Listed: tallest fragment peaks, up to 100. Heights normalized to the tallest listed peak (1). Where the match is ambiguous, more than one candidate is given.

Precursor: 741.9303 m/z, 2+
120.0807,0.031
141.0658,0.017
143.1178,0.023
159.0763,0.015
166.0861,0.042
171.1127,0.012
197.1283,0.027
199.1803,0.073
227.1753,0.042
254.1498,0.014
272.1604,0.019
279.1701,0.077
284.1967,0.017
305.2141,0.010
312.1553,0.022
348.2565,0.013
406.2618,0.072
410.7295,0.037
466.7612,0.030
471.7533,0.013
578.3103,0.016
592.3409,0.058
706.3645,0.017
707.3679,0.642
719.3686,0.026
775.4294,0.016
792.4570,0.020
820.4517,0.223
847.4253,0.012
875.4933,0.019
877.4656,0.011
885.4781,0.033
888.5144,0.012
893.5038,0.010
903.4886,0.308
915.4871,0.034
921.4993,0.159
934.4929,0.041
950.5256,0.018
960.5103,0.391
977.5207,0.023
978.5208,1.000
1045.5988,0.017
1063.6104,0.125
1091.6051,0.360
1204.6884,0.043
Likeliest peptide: [TMTpro]-TWDLTGLLLF [0.99]
Modified residues: a TMTpro tag on the N-terminus | Theoretical neutral mass: 1481.8455 Da | Share of listed intensity explained: 90% | Cleavages seen: 9 of 9 | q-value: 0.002 | Protein: Contactin-associated protein 1 (Cntnap1, P97846) | Protein positions: 392-401 | Protein's organism: Rattus norvegicus | Peptide ends: one end was not made by the enzyme | Stretches of unproven order: none
Labelled peaks: 978.5208 -> b6+ | 707.3679 -> b3+ | 960.5103 -> b6-H2O+ | 1091.6051 -> b7+ | 903.4886 -> b5-H2O+ | 820.4517 -> b4+ | 921.4993 -> b5+ | 1063.6104 -> a7+ | 279.1701 -> y2+ | 199.1803 -> internal LL-CO | 406.2618 -> b1+ | 592.3409 -> b2+ | 1204.6884 -> b8+ | 227.1753 -> internal LL | 166.0861 -> y1+ | 120.0807 -> immonium F | 143.1178 -> internal GL-CO | 792.4570 -> a4+ | 272.1604 -> internal LTG | 950.5256 -> a6+ | 141.0658 -> internal TG-H2O | 284.1967 -> internal GLL | 159.0763 -> internal TG | 254.1498 -> internal LTG-H2O | 171.1127 -> internal GL | 893.5038 -> a5+ | 305.2141 -> tag ion

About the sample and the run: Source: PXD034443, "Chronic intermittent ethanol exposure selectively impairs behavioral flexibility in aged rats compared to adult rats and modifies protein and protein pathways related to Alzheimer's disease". Derived from Rattus norvegicus. The peptides come from proteins digested with trypsin. Data were collected on Q Exactive HF.